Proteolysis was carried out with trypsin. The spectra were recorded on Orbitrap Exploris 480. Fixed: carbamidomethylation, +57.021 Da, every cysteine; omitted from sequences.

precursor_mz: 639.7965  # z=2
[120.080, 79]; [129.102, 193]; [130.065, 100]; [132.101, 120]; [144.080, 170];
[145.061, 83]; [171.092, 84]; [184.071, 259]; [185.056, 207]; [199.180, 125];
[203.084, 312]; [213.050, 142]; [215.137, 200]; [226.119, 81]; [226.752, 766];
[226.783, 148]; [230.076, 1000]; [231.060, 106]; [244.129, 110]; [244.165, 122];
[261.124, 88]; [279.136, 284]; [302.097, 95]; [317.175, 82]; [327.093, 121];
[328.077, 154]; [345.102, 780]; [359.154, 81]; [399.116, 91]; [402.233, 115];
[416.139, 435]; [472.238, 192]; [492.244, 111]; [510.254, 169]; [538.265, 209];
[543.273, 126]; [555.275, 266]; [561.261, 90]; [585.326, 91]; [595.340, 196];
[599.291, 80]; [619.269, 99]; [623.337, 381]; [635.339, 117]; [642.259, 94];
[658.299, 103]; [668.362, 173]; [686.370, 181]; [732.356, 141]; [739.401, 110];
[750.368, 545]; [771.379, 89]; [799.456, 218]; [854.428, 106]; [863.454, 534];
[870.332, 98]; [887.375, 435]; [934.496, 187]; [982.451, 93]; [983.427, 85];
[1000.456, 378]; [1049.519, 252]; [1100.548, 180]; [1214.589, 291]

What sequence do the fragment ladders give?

For the precursor at m/z 639.7965 in charge state 2+, the neutral mass is 1277.578 Da.

Beginning at water plus a proton (19.018), read the y ions from the C-terminus:
y1 132.101: +113.083 = L/I
y2 279.136: +147.035 = M(+15.99)
y 635.339: +356.203 = residues not identified by this step
y 750.368: +115.029 = D
y 863.454: +113.086 = L/I
y 934.496: +71.042 = A
y 1049.519: +115.023 = D
Last y ion to whole peptide (MH+): 229.07 = a gap, perhaps D + N

b ions: N-terminus first, starting mass one proton (1.007):
b2 230.076: +229.069 = a gap, perhaps D + N
b3 345.102: +115.026 = D
b4 416.139: +71.037 = A
b 887.375: +471.236 = residues not identified by this step
b 1000.456: +113.081 = L/I
Mass difference, last b ion to MH+ minus H2O: 260.12 = a gap, perhaps L/I + M(+15.99), or P + Y

The complement of y 635.339 lies 243.12 from b 887.375: a gap, perhaps D + K, or R + S

Sequence with mass gaps: [229.069]DALD[243.12]LM[Oxidation]L. I and L are not distinguished.

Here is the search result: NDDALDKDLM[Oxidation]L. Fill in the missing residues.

Gap 229.069 -> ND (229.070)
Gap 243.12 -> KD (243.122)
Whole peptide: calculated 1277.581 Da, measured 1277.578.

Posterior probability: 0.99
Identified fragments:
| m/z | ion |
|---|---|
| 132.101 | y1 |
| 279.136 | y2 |
| 635.339 | y5 |
| 750.368 | y6 |
| 863.454 | y7 |
| 934.496 | y8 |
| 1049.519 | y9 |
| 230.076 | b2 |
| 345.102 | b3 |
| 416.139 | b4 |
| 887.375 | b8 |
| 1000.456 | b9 |
| 215.137 | y2-CH4SO |
| 261.124 | y2-H2O |
| 686.370 | y6-CH4SO |
| 732.356 | y6-H2O |
| 799.456 | y7-CH4SO |
| 1100.548 | y10-CH4SO |
| 213.050 | b2-NH3 |
| 327.093 | b3-H2O |
| 328.077 | b3-NH3 |
| 399.116 | b4-NH3 |
| 982.451 | b9-H2O |
| 983.427 | b9-NH3 |
| 231.060 | internal-DD |
| 244.129 | internal-DK |
| 302.097 | internal-DDA |
| 359.154 | internal-DKD |
| 472.238 | internal-LDKD |